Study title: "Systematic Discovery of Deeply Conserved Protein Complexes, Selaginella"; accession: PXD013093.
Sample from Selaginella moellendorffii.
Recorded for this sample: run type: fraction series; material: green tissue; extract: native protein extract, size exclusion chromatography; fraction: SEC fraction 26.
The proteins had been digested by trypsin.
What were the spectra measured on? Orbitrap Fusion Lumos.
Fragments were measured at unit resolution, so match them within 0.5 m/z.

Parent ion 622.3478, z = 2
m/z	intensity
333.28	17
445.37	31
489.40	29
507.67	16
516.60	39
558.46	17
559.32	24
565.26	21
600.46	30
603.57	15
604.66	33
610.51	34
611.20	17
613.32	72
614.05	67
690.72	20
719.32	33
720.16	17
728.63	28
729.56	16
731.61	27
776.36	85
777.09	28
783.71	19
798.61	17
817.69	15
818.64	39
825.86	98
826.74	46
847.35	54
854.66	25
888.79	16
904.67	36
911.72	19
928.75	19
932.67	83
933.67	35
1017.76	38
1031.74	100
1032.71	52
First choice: VLVNSIEGVEGK
Match probability: 99%
Not ruled out: none
Formula: C54H94N14O19; Monoisotopic mass: 1242.6820 Da; Precursor error: -0.7 ppm; Cleavages seen: 6 of 11; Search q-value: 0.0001; Protein: Glycosyltransferase (SELMODRAFT_159879, D8T0B5); Protein positions: 225-236; Measured neutral mass: 1242.681 Da; Residues whose order the peaks leave open: V1-L2, I6-E7, G8-V9, E10-K12
Identified fragments: y3 at 333.28, y5 at 489.40, y10++ at 516.60, precursor-H2O++ at 613.32, y7 at 731.61, y8 at 818.64, b9 at 911.72, y9 at 932.67, y9 iso1 at 933.67, y10 at 1031.74, y10 iso1 at 1032.71